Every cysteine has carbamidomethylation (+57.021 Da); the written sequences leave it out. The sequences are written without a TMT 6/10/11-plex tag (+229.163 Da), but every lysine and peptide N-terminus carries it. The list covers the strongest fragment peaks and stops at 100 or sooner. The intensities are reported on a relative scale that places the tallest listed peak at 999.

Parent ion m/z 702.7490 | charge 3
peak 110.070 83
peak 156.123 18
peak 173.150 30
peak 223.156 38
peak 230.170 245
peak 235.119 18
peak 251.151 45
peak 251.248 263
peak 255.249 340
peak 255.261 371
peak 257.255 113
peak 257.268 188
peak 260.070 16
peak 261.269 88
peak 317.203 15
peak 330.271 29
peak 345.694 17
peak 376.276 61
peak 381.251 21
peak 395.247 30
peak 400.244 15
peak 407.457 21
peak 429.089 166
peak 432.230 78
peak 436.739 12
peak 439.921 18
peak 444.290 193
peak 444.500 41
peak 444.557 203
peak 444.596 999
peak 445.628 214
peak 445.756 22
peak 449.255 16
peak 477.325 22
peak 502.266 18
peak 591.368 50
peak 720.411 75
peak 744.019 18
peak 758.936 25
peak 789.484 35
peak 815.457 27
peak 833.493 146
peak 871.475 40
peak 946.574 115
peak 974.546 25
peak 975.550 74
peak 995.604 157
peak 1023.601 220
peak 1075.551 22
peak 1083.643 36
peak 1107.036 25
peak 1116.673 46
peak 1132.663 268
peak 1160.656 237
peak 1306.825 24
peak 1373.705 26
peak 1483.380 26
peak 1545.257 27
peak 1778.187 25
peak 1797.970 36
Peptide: SDKPHHILENTK
Probability correct: 99%
Mods: only the fixed ones
Calculated monoisotopic mass: 2105.2202 Da
Bonds covered: 10 of 11
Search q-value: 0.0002
Protein: alcohol dehydrogenase (NADP(+)) (A0A3Q2DG47)
Protein positions: 272-283
Fragment matches: 1132.66: a6 | 230.17: whole tag | 1160.66: b6 | 1023.60: b5 | 995.60: a5 | 833.49: y5 | 946.57: y6 | 110.07: imm(H) | 432.23: b2 | 720.41: y4 | 376.28: y1 | 591.37: y3 | 1083.64: y7 | 789.48: b3 | 395.25: b3++ | 815.46: b10++ | 477.33: y2 | 439.92: y9+++ | 317.20: b1

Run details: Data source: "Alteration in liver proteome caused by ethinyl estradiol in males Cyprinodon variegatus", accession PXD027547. The sample comes from Cyprinodon variegatus. Experimental condition: run type: fraction series; material: liver; sex: male; TMT mix: 5 ethinyl estradiol 100 ng/L pools and 5 solvent control (DMSO) pools; time: 7 days exposure. Proteolytic enzyme: trypsin. Analysis was carried out on LTQ Orbitrap Elite.